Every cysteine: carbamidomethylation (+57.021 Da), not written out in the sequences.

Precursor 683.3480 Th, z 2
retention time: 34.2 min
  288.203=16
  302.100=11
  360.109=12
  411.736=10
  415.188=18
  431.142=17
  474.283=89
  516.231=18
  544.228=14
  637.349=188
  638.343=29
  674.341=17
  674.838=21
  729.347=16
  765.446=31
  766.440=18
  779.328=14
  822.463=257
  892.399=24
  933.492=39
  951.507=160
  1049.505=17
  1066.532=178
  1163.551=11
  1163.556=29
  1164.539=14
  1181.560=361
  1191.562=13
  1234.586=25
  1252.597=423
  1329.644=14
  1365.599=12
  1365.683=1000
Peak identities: y2 (288.203), y3 (474.283), y4 (637.349), y5 (765.446), y6 (822.463), y6^2+ (411.736), y7 (951.507), y8 (1066.532), y9 (1181.560), y10 (1252.597), b4 (415.188), b5 (544.228), b7 (729.347), b8 (892.399), b10 (1191.562), y7-H2O (933.492), y8-NH3 (1049.505), y9-H2O (1163.551), y9-NH3 (1164.539), y10-H2O (1234.586), a5 (516.231), parent-H2O^2+ (674.341), parent-NH3^2+ (674.838), parent (1365.683), int ADD (302.100), int ADDE (431.142)
Sequence: LADDEGKYWLR (almost certain)
PTMs: none | Monoisotopic mass: 1364.6725 Da | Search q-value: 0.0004 | Species: Chryseobacterium nematophagum | Observed mass: 1364.681 Da | Specificity: one end was not made by the enzyme

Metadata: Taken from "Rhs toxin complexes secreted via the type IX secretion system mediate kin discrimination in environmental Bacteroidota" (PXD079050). The sample was sourced from Chryseobacterium nematophagum. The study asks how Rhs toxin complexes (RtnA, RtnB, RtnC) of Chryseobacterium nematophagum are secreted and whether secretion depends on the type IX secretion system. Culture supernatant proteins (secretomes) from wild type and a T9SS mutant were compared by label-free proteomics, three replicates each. The sample: material: culture supernatant (secreted proteins); genotype: wild type; time: overnight culture; extract: TCA precipitation. enzyme=trypsin. Spectra from timsTOF HT.